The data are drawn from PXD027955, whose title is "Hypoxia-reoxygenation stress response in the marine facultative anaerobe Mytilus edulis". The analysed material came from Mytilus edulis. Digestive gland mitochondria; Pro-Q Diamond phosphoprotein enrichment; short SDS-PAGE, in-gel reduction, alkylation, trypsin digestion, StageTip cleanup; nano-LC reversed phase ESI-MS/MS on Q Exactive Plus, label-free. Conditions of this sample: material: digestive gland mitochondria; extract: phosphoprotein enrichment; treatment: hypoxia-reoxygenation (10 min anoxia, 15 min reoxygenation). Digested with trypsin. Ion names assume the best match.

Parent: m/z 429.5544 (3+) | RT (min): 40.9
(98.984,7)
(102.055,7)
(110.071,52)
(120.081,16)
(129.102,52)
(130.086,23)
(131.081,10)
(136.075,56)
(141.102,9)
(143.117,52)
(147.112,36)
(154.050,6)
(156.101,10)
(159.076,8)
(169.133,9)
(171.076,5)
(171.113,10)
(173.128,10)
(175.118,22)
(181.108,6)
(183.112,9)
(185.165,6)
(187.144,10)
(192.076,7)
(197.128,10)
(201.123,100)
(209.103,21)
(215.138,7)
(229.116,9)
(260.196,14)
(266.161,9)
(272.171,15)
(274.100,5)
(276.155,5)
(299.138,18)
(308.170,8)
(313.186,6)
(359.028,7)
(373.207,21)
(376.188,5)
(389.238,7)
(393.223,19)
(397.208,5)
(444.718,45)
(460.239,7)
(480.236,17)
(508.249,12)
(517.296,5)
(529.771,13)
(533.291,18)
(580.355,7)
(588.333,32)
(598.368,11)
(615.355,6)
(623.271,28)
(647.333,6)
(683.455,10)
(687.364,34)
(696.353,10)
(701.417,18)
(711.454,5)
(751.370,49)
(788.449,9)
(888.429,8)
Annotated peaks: 175.12 = y1, 393.22 = y3, 508.25 = y4, 623.27 = y5, 751.37 = y6, 376.19 = y6²⁺, 888.43 = y7, 444.72 = y7²⁺, 480.24 = y8²⁺, 529.77 = y9²⁺, 229.12 = b2, 201.12 = a2, 308.17 = int. VAH, 110.07 = imm H, 120.08 = imm F
Call: DIVAHKDDFAR (99%)
Elemental formula: C56H87N17O18
Precursor error: -0.1 ppm
Backbone bonds with an ion: 8 of 10
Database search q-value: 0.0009
Source protein: Major facilitator superfamily (MFS) profile domain-containing protein (MEDL_10382, A0A8S3QGH7)
Position in protein: 285-295
Organism: Mytilus edulis
Measured neutral mass: 1285.641 Da